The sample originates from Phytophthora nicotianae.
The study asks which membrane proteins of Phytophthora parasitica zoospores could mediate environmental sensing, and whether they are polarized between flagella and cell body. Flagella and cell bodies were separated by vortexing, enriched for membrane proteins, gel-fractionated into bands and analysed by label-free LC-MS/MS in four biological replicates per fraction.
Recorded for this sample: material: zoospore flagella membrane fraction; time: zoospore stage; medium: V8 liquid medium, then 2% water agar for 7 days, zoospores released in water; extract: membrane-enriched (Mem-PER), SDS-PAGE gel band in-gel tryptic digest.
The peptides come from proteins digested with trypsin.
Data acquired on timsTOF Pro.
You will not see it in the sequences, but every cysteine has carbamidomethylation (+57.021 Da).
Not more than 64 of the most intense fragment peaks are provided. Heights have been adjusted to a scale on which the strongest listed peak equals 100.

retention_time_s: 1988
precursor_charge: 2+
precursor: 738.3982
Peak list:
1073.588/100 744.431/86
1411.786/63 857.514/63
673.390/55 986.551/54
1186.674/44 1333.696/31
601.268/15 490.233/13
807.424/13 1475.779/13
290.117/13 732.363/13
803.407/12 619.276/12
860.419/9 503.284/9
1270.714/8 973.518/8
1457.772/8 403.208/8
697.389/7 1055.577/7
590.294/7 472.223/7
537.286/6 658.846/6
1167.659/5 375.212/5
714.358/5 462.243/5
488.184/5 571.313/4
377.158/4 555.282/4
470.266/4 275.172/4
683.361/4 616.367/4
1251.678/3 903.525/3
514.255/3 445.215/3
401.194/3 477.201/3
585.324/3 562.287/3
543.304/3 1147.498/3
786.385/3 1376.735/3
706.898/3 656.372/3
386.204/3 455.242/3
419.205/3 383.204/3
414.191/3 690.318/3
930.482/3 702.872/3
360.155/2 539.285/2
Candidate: AAM(ox)LSELAGLVEAGK (0.99)
PTMs: oxidation on M3
Chemical formula: C63H110N16O22S
Calculated monoisotopic mass: 1474.7701 Da
Error: +7.9 ppm
Intensity explained: 76%
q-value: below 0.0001
Neutral mass: 1474.782 Da
Fragment assignments: 275.172 (y3); 503.284 (y5); 616.367 (y6); 673.390 (y7); 744.431 (y8); 857.514 (y9); 986.551 (y10); 1073.588 (y11); 1186.674 (y12); 1333.696 (y13); 702.872 (y14++); 290.117 (b3); 403.208 (b4); 490.233 (b5); 619.276 (b6); 732.363 (b7); 803.407 (b8); 860.419 (b9); 973.518 (b10); 386.204 (y4-H2O); 656.372 (y7-NH3); 1055.577 (y11-H2O); 585.324 (y12-NH3++); 658.846 (y13-NH3++); 472.223 (b5-H2O); 555.282 (b6-CH4SO); 601.268 (b6-H2O); 714.358 (b7-H2O); 462.243 (a5); 1475.779 (p); 477.201 (int. M(ox)LSE)